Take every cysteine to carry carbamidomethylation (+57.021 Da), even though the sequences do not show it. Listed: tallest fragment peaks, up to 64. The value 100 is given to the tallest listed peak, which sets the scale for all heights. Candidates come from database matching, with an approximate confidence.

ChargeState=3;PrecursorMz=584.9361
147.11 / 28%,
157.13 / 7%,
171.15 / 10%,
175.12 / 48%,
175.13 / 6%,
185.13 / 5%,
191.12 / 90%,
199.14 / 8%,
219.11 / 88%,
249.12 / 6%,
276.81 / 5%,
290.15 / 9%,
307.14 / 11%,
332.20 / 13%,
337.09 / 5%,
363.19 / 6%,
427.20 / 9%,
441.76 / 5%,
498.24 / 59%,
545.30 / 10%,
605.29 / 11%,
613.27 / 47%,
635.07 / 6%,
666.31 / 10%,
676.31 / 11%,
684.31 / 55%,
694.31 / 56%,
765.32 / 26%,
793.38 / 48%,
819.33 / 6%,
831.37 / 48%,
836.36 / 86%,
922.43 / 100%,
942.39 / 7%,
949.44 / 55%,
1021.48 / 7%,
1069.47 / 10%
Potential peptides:
1) TYRN[Deamidated]ASVEFADAHDR | 90%
Modified residues: deamidation on N4
Chemical formula: C74H109N23O27
Precursor mass error: +0.1 ppm
Protein match: Acetyl-CoA carboxylase (pod-2, H2L0M0)
Interpreted peaks: {"y1+": 175.12, "internal FA-CO": 191.12, "internal FA": 219.11, "y2+": 290.15, "y5++": 307.14, "y3+": 427.20, "y4+": 498.24, "y5+": 613.27, "b6-H2O+": 676.31, "y6+": 684.31, "b6+": 694.31, "b7+": 793.38, "y7+": 831.37, "b8+": 922.43, "y8-H2O+": 942.39}

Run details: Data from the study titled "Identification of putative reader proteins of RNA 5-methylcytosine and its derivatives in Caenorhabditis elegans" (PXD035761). The sample was taken from Caenorhabditis elegans. Sample details: material: whole worm lysate, RNA bait pulldown; time: gravid adult; medium: NGM plates with E. coli HB101. The proteins had been digested by trypsin. What were the spectra measured on? Q Exactive. Processing: isotope clusters collapsed and converted to charge 1; other peaks left as measured.